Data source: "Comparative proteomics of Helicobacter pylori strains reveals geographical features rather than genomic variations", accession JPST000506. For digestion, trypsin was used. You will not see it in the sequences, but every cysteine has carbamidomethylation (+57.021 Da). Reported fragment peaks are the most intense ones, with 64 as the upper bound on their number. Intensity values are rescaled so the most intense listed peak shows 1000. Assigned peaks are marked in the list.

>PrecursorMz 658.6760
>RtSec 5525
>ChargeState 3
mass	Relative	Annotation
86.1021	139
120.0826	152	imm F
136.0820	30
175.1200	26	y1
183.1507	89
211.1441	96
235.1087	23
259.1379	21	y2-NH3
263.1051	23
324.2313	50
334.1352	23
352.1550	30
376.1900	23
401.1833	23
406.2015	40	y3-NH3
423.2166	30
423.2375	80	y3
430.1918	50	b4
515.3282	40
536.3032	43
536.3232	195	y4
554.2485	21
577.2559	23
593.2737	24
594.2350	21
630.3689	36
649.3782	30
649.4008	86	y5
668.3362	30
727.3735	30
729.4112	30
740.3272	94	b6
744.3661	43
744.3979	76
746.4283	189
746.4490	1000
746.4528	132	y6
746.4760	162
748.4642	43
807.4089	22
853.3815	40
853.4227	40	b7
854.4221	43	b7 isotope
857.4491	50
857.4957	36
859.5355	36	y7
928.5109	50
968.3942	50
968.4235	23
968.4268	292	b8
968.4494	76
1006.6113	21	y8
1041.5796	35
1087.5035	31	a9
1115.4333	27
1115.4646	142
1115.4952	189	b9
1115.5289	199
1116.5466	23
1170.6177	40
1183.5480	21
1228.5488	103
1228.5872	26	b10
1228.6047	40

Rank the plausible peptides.
KGEDYFLDFIPIIFTR
How sure: very high

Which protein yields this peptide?
Metalloendopeptidase like protein (NCTC13338_01021, A0A377IRH3, Helicobacter pylori), residues 116 to 131 (shared; other genes: 31).

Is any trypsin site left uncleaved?
Missed after K1; count 1.

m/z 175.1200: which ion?
m/z 175.1200: y1, the last residue (R), charge 1+.